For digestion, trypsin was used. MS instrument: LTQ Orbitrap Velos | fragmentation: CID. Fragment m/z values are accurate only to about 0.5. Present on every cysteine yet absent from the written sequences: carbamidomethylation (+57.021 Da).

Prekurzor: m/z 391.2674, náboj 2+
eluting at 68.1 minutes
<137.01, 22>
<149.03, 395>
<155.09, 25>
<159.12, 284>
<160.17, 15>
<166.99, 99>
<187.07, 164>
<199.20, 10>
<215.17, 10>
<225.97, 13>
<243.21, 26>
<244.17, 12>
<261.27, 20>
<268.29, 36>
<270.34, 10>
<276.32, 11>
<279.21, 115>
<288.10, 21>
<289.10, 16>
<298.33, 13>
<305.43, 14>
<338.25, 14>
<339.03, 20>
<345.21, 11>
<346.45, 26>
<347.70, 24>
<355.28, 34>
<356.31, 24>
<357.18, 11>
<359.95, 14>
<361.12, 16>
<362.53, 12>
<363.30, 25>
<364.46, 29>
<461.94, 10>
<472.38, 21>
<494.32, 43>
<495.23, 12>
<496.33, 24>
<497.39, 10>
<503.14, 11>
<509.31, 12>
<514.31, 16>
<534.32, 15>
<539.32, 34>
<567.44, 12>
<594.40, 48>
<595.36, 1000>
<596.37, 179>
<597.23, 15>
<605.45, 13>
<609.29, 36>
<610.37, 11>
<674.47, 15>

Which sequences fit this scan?
SVTLLIK[+8.0142]
Confidence: very high, 99%
Other contenders: none close

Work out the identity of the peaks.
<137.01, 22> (y1-H2O+)
<149.03, 395> (unknown)
<155.09, 25> (y1+)
<159.12, 284> (a2+)
<160.17, 15> (unknown)
<166.99, 99> (unknown)
<187.07, 164> (b2+)
<199.20, 10> (unknown)
<215.17, 10> (unknown)
<225.97, 13> (unknown)
<243.21, 26> (unknown)
<244.17, 12> (unknown)
<261.27, 20> (unknown)
<268.29, 36> (y2+)
<270.34, 10> (unknown)
<276.32, 11> (unknown)
<279.21, 115> (unknown)
<288.10, 21> (b3+)
<289.10, 16> (unknown)
<298.33, 13> (unknown)
<305.43, 14> (unknown)
<338.25, 14> (unknown)
<339.03, 20> (unknown)
<345.21, 11> (unknown)
<346.45, 26> (unknown)
<347.70, 24> (y6++)
<355.28, 34> (unknown)
<356.31, 24> (unknown)
<357.18, 11> (unknown)
<359.95, 14> (unknown)
<361.12, 16> (unknown)
<362.53, 12> (unknown)
<363.30, 25> (y3-H2O+)
<364.46, 29> (unknown)
<461.94, 10> (unknown)
<472.38, 21> (unknown)
<494.32, 43> (y4+)
<495.23, 12> (y4+ M+1)
<496.33, 24> (b5-H2O+)
<497.39, 10> (b5-H2O+ M+1)
<503.14, 11> (unknown)
<509.31, 12> (unknown)
<514.31, 16> (unknown)
<534.32, 15> (unknown)
<539.32, 34> (unknown)
<567.44, 12> (unknown)
<594.40, 48> (unknown)
<595.36, 1000> (y5+)
<596.37, 179> (y5+ M+1)
<597.23, 15> (unknown)
<605.45, 13> (unknown)
<609.29, 36> (b6-H2O+)
<610.37, 11> (b6-H2O+ M+1)
<674.47, 15> (unknown)

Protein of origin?
T-complex protein 1 subunit zeta (CCT6A, P40227), residues 371 to 377.

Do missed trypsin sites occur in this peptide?
It has none.

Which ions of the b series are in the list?
b2 and b3.

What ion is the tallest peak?
That peak, m/z 595.36, is y5+: the last 5 residues (TLLIK), charge 1+.